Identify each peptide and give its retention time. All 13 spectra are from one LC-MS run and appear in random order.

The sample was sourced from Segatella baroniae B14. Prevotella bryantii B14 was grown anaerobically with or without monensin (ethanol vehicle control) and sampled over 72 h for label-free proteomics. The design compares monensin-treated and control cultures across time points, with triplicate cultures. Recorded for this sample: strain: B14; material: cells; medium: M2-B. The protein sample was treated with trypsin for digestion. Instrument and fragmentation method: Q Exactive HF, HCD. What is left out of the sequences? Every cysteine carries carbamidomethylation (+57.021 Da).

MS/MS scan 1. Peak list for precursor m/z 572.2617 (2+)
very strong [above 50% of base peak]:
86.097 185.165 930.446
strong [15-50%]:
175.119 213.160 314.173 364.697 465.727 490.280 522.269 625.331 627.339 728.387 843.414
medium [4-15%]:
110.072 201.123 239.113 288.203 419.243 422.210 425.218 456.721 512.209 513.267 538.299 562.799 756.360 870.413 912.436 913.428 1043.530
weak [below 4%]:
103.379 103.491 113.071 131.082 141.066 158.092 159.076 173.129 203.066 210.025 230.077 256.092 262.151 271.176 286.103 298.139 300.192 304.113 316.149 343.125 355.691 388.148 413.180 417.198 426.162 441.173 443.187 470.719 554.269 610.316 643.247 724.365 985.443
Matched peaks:
  175.12 y1 +R
  262.15 y2 +S
  425.22 y3 +Y
  538.30 y4 +I
  625.33 y5 +S
  870.41 y7 +NM
  985.44 y8 +D
  159.08 b2 +AS
  388.15 b4 +DN
  158.09 y1-NH3
  141.07 b2-H2O
  256.09 b3-H2O
  131.08 a2
  86.10 imm(L/I)
Plausible peptides: {"ASDNMSIYSR": "good"}
Likely co-fragmented peptide: VLSDTHAMLR/2 at m/z 571.80, with b2 213.16, y2 288.20, b3 300.19, y3 419.24, y4 490.28, y5 627.34, b7 724.37, y6 728.39, y7 843.41, y8 930.45, y9 1043.53
RT (min): 40.6

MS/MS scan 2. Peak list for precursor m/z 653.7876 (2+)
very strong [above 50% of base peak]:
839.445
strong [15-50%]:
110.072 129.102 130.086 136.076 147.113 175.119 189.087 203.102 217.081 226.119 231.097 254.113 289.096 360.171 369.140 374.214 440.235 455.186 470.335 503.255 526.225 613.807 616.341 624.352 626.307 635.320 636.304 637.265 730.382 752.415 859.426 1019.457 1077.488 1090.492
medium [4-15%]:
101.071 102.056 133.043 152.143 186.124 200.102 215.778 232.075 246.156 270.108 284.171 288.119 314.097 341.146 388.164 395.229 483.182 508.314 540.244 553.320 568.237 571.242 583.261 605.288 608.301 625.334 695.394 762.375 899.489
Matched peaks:
  175.12 y1 +R
  246.16 y2 +A
  374.21 y3 +Q
  503.26 y4 +E
  616.34 y5 +I
  730.38 y6 +N
  859.43 y7 +E
  1019.46 y8 +C
  1090.49 y9 +A
  217.08 b2 +SE
  288.12 b3 +A
  270.11 b3-H2O
  189.09 a2
  101.07 imm(Q)
  102.06 imm(E)
  133.04 imm(C(cam))
Plausible peptides: {"SEACENIEQAR": "firm"}
RT (min): 32.2

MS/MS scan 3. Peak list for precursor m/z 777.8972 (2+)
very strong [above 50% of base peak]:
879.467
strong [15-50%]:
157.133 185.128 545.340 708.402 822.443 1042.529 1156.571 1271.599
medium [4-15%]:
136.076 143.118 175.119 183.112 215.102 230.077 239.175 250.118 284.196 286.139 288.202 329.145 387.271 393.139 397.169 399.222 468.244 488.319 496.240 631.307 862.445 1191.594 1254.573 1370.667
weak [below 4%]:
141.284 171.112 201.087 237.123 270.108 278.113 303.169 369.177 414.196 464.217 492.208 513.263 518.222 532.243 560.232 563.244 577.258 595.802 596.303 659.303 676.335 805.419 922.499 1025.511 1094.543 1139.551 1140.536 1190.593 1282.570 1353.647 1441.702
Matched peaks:
  175.12 y1 +R
  288.20 y2 +L
  387.27 y3 +V
  488.32 y4 +T
  545.34 y5 +G
  708.40 y6 +Y
  822.44 y7 +N
  879.47 y8 +G
  1042.53 y9 +Y
  1156.57 y10 +N
  1271.60 y11 +D
  1370.67 y12 +V
  1441.70 y13 +A
  185.13 b2 +LA
  284.20 b3 +V
  399.22 b4 +D
  513.26 b5 +N
  676.34 b6 +Y
  805.42 y7-NH3
  862.45 y8-NH3
  1025.51 y9-NH3
  1139.55 y10-NH3
  1254.57 y11-NH3
  1353.65 y12-NH3
  496.24 b5-NH3
  659.30 b6-NH3
  157.13 a2
  143.12 int. AV-CO
  171.11 int. AV
  215.10 int. VD
  230.08 int. DN
  250.12 int. NY-CO
  278.11 int. NY
  286.14 int. AVD
  329.15 int. VDN
  393.14 int. DNY
  492.21 int. VDNY
  136.08 imm(Y)
Plausible peptides: {"LAVDNYGNYGTVLR": "firm"}
RT (min): 60.2

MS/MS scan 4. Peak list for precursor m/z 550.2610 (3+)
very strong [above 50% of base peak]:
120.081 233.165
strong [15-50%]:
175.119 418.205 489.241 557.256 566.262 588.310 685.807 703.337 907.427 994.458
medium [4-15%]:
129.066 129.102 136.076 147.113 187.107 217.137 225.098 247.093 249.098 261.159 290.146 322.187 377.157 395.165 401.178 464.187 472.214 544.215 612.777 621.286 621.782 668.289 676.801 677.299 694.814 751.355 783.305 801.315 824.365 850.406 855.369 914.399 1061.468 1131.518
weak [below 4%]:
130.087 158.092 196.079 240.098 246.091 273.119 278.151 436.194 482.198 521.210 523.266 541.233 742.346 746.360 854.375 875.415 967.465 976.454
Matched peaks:
  175.12 y1 +R
  290.15 y2 +D
  418.21 y3 +Q
  489.24 y4 +A
  588.31 y5 +V
  703.34 y6 +D
  850.41 y7 +F
  907.43 y8 +G
  994.46 y9 +S
  1131.52 y10 +H
  566.26 y10^2
  694.81 y12^2 +EQ
  751.36 y13^2 +I
  261.16 b2 +FI
  742.35 b6
  1061.47 b9 +GFD
  158.09 y1-NH3
  273.12 y2-NH3
  401.18 y3-NH3
  472.21 y4-NH3
  976.45 y9-H2O
  557.26 y10-H2O^2
  621.29 y11-H2O^2
  621.78 y11-NH3^2
  685.81 y12-H2O^2
  233.17 a2
  225.10 int. HS
  377.16 int. EQH-H2O
  395.17 int. EQH
  482.20 int. EQHS
  120.08 imm(F)
Plausible peptides: {"FIEQHSGFDVAQDR": "firm"}
RT (min): 48.4

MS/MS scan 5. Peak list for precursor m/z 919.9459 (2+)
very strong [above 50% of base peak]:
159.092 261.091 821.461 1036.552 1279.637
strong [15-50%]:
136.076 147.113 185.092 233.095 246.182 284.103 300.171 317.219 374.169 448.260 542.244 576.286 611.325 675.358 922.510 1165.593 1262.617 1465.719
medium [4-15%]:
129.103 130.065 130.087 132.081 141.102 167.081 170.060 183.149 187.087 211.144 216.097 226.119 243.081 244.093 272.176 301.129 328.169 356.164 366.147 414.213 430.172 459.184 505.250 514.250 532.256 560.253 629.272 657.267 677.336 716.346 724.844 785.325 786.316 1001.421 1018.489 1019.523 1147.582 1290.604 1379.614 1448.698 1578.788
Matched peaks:
  147.11 y1 +K
  246.18 y2 +V
  317.22 y3 +A
  448.26 y4 +M
  611.33 y5 +Y
  821.46 y7 +PL
  922.51 y8 +T
  1036.55 y9 +N
  1165.59 y10 +E
  1279.64 y11 +N
  1465.72 y12 +W
  1578.79 y13 +L
  261.09 b2 +EM
  560.25 b4 +LW
  129.10 y1-H2O
  130.09 y1-NH3
  1019.52 y9-NH3
  1147.58 y10-H2O
  1262.62 y11-NH3
  1448.70 y12-NH3
  724.84 y12-NH3^2
  243.08 b2-H2O
  356.16 b3-H2O
  542.24 b4-H2O
  657.27 b5-NH3
  785.33 b6-H2O
  786.32 b6-NH3
  233.10 a2
  532.26 a4
  183.15 int. PL-CO
  211.14 int. PL
  216.10 int. NT
  244.09 int. NE
  272.18 int. LW-CO
  300.17 int. LW
  301.13 int. WN
  366.15 int. YMA
  414.21 int. LWN
  430.17 int. WNE
  459.18 int. NENT
  505.25 int. PLYM
  576.29 int. PLYMA
  675.36 int. PLYMAV
  136.08 imm(Y)
  159.09 imm(W)
Plausible peptides: {"EMLWNENTPLYMAVK": "firm"}
RT (min): 77.4

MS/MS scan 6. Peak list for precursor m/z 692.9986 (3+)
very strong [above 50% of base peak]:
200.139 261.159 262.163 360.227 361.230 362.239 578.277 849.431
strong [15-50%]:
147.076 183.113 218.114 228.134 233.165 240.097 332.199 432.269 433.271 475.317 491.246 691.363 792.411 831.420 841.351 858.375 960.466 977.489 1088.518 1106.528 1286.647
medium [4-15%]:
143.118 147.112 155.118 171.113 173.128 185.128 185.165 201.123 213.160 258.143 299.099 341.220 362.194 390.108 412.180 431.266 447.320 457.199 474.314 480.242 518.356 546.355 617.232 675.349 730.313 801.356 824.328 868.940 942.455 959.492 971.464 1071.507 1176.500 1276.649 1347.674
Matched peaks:
  147.11 y1 +K
  491.25 y4 +ESQ
  578.28 y5 +S
  691.36 y6 +L
  792.41 y7 +T
  849.43 y8 +G
  977.49 y9 +Q
  1106.53 y10 +E
  1276.65 y12 +GI
  1347.67 y13 +A
  228.13 b2 +NI
  457.20 b4 +ND
  617.23 b5 +C
  730.31 b6 +I
  801.36 b7 +A
  858.38 b8 +G
  971.46 b9 +I
  258.14 y2-NH3
  831.42 y8-H2O
  960.47 y9-NH3
  480.24 y9-H2O^2
  1088.52 y10-H2O
  841.35 b8-NH3
  200.14 a2
  143.12 int. GI-CO
  171.11 int. GI
  173.13 int. LS-CO
  183.11 int. LS-H2O
  185.13 int. IA
  201.12 int. LS
  390.11 int. NDC
Plausible peptides: {"NINDCIAGIEQGTLSESQK": "firm"}
RT (min): 64.1

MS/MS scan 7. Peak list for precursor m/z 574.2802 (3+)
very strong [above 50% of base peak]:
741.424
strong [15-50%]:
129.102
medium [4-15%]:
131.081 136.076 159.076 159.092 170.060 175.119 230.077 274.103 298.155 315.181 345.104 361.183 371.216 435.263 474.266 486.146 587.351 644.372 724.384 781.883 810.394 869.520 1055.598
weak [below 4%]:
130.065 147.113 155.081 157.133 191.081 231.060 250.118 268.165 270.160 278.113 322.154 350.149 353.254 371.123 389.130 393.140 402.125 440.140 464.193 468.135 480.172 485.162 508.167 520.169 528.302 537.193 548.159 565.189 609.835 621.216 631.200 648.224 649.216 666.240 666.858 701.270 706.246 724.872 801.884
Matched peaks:
  175.12 y1 +R
  361.18 y3 +GE
  474.27 y4 +I
  587.35 y5 +L
  644.37 y6 +G
  741.42 y7 +P
  371.22 y7^2
  869.52 y8 +K
  435.26 y8^2
  1055.60 y9 +W
  528.30 y9^2
  609.84 y10^2 +Y
  666.86 y11^2 +N
  781.88 y13^2 +DD
  810.39 y14^2 +G
  159.08 b2 +TG
  274.10 b3 +D
  389.13 b4 +D
  666.24 b6 +NY
  801.88 y14-NH3^2
  371.12 b4-H2O
  485.16 b5-H2O
  486.15 b5-NH3
  648.22 b6-H2O
  649.22 b6-NH3
  131.08 a2
  155.08 int. PG
  230.08 int. DN
  231.06 int. DD
  250.12 int. NY-CO
  268.17 int. PGL
  278.11 int. NY
  315.18 int. WK
  322.15 int. YW-CO
  345.10 int. DDN
  350.15 int. YW
  393.14 int. DNY
  402.13 int. GDDN
  464.19 int. NYW
  508.17 int. DDNY
  136.08 imm(Y)
  159.09 imm(W)
Plausible peptides: {"TGDDNYWKPGLIGER": "firm"}
RT (min): 58.1

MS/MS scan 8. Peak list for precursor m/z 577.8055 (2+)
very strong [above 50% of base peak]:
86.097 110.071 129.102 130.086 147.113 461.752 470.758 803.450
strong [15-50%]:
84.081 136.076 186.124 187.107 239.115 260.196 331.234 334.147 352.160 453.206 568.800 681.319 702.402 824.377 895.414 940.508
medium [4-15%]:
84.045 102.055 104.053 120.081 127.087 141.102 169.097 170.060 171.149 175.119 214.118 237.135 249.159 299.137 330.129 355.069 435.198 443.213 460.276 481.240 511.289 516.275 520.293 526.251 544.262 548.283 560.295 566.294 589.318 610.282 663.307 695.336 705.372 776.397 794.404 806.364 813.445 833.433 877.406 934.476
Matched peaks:
  147.11 y1 +K
  260.20 y2 +I
  331.23 y3 +A
  460.28 y4 +E
  589.32 y5 +E
  702.40 y6 +L
  803.45 y7 +T
  940.51 y8 +H
  470.76 y8^2
  520.29 y9^2 +V
  352.16 b3 +DVH
  453.21 b4 +T
  566.29 b5 +L
  695.34 b6 +E
  824.38 b7 +E
  895.41 b8 +A
  129.10 y1-H2O
  130.09 y1-NH3
  461.75 y8-H2O^2
  511.29 y9-H2O^2
  334.15 b3-H2O
  435.20 b4-H2O
  548.28 b5-H2O
  806.36 b7-H2O
  877.41 b8-H2O
  187.11 a2
  568.80 p-H2O^2
  237.14 int. VH
  239.12 int. HT
  330.13 int. EEA
  443.21 int. LEEA
  481.24 int. HTLE
  84.05 imm(E-H2O)
  84.08 imm(K-NH3)
  86.10 imm(L/I)
  102.06 imm(E)
  110.07 imm(H)
Plausible peptides: {"DVHTLEEAIK": "firm"}
RT (min): 52.6

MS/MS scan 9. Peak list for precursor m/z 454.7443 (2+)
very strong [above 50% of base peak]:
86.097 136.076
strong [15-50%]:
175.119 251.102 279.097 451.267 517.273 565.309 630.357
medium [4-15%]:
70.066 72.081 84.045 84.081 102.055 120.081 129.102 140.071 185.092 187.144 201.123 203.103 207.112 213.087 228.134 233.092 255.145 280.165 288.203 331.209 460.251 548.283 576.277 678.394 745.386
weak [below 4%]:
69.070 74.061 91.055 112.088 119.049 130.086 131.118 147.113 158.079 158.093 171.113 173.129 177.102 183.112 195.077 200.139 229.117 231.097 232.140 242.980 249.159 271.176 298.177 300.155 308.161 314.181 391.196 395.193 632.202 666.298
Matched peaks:
  175.12 y1 +R
  288.20 y2 +L
  451.27 y3 +Y
  565.31 y4 +N
  678.39 y5 +I
  231.10 b2 +ET
  158.09 y1-NH3
  271.18 y2-NH3
  548.28 y4-NH3
  213.09 b2-H2O
  102.06 a1
  203.10 a2
  200.14 int. IN-CO
  228.13 int. IN
  391.20 int. INY
  74.06 imm(T)
  84.05 imm(E-H2O)
  86.10 imm(L/I)
  112.09 imm(R-NH3)
  136.08 imm(Y)
Plausible peptides: {"ETINYLR": "good"}
RT (min): 46.2

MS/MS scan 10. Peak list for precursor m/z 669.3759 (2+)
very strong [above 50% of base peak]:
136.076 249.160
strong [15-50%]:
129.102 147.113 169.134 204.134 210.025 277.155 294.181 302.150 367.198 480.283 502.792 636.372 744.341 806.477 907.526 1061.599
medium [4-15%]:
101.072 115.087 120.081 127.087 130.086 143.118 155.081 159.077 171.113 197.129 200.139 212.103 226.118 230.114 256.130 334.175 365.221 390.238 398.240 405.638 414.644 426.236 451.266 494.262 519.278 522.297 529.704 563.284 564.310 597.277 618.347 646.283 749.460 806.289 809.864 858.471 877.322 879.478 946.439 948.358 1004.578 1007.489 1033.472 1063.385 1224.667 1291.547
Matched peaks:
  147.11 y1 +K
  204.13 y2 +G
  367.20 y3 +Y
  480.28 y4 +L
  636.37 y6 +GV
  749.46 y7 +I
  806.48 y8 +G
  907.53 y9 +T
  1004.58 y10 +P
  502.79 y10^2
  1061.60 y11 +G
  1224.67 y12 +Y
  277.16 b2 +IY
  334.18 b3 +G
  858.47 b9
  129.10 y1-H2O
  130.09 y1-NH3
  522.30 y11-H2O^2
  249.16 a2
  127.09 int. GP-CO
  143.12 int. GI-CO
  155.08 int. GP
  159.08 int. TG
  171.11 int. GI
  256.13 int. GPT
  426.24 int. PTGIG
  136.08 imm(Y)
Plausible peptides: {"IYGPTGIGVLYGK": "firm"}
Likely co-fragmented peptide: YLLMPVEESHENDYIR/3 at m/z 669.99, with b3 390.24, y3 451.27, y7 946.44, y8 1033.47, y10 1291.55
RT (min): 66.2

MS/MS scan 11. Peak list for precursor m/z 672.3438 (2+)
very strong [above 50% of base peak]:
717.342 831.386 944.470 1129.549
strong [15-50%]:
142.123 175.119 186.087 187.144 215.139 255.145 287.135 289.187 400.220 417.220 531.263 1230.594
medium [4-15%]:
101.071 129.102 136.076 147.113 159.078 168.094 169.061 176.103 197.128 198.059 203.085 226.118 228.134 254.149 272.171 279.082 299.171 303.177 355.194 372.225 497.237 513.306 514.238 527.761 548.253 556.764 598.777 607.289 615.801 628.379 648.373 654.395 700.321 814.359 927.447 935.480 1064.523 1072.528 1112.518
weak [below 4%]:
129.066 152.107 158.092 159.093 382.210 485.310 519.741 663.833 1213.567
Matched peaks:
  175.12 y1 +R
  303.18 y2 +Q
  417.22 y3 +N
  531.26 y4 +N
  717.34 y5 +W
  831.39 y6 +N
  944.47 y7 +L
  1072.53 y8 +Q
  1129.55 y9 +G
  1230.59 y10 +T
  615.80 y10^2
  215.14 b2 +IT
  400.22 b4 +GQ
  513.31 b5 +L
  158.09 y1-NH3
  514.24 y4-NH3
  700.32 y5-NH3
  814.36 y6-NH3
  927.45 y7-NH3
  1112.52 y9-NH3
  556.76 y9-NH3^2
  1213.57 y10-NH3
  607.29 y10-NH3^2
  197.13 b2-H2O
  254.15 b3-H2O
  382.21 b4-H2O
  187.14 a2
  372.23 a4
  485.31 a5
  663.83 p-NH3^2
  159.08 int. TG
  186.09 int. GQ
  228.13 int. LN
  287.14 int. TGQ
  299.17 int. GQL
  101.07 imm(Q)
  159.09 imm(W)
Plausible peptides: {"ITGQLNWNNQR": "firm"}
RT (min): 48.6

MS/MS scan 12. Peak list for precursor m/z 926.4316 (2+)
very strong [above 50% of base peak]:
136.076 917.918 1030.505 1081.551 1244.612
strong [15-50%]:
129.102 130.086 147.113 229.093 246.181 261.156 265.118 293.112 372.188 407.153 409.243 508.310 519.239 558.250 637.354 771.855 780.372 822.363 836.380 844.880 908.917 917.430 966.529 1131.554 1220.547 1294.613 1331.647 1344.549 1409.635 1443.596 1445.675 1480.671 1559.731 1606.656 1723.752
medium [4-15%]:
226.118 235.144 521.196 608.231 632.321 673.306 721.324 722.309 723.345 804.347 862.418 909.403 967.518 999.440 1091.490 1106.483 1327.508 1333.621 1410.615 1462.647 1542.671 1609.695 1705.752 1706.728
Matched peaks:
  147.11 y1 +K
  261.16 y2 +N
  519.24 y4 +EE
  632.32 y5 +I
  862.42 y7 +TE
  1030.51 y9 +PA
  1131.55 y10 +T
  1294.61 y11 +Y
  1409.64 y12 +D
  1480.67 y13 +A
  1609.70 y14 +E
  1723.75 y15 +N
  372.19 b3 +KNE
  558.25 b5 +AD
  721.32 b6 +Y
  822.36 b7 +T
  1091.49 b10 +PAT
  1220.55 b11 +E
  1333.62 b12 +I
  1462.65 b13 +E
  1705.75 b15 +EN
  129.10 y1-H2O
  130.09 y1-NH3
  1706.73 y15-NH3
  226.12 b2-NH3
  804.35 b7-H2O
  844.88 b15-NH3^2
  917.43 p-H2O^2
  917.92 p-NH3^2
  265.12 int. YT
  136.08 imm(Y)
Plausible peptides: {"KNEADYTPATEIEENK": "firm"}
RT (min): 44.0

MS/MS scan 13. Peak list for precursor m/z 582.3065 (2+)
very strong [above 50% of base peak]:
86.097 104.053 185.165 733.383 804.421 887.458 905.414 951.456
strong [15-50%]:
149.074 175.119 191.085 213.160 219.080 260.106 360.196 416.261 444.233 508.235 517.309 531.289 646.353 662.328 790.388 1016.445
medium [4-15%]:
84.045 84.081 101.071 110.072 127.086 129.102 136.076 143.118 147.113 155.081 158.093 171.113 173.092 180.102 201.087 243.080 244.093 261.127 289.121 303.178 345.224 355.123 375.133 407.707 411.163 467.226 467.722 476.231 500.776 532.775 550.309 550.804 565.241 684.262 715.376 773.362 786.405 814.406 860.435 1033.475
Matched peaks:
  175.12 y1 +R
  345.22 y3 +GI
  416.26 y4 +A
  517.31 y5 +T
  646.35 y6 +E
  733.38 y7 +S
  804.42 y8 +A
  951.46 y9 +M[+15.9949]
  476.23 y9^2
  532.78 y10^2 +I
  213.16 b2 +VI
  360.20 b3 +M[+15.9949]
  158.09 y1-NH3
  715.38 y7-H2O
  786.41 y8-H2O
  887.46 y9-CH4SO
  444.23 y9-CH4SO^2
  467.23 y9-H2O^2
  467.72 y9-NH3^2
  500.78 y10-CH4SO^2
  185.17 a2
  550.31 p-CH4SO^2
  143.12 int. GI-CO
  155.08 int. TA-H2O
  171.11 int. GI
  173.09 int. TA
  191.09 int. M[+15.9949]A-CO
  219.08 int. M[+15.9949]A
  261.13 int. IM[+15.9949]
  84.05 imm(E-H2O)
  86.10 imm(L/I)
  104.05 imm(M)
Plausible peptides: {"VIM[+15.9949]ASETAGIR": "firm"}
Likely co-fragmented peptide: MQDQMDLQR/2 at m/z 582.76, with b2 260.11, y2 303.18, b3 375.13, y4 531.29, y5 662.33, y6 790.39, y7 905.41, y8 1033.48
RT (min): 40.0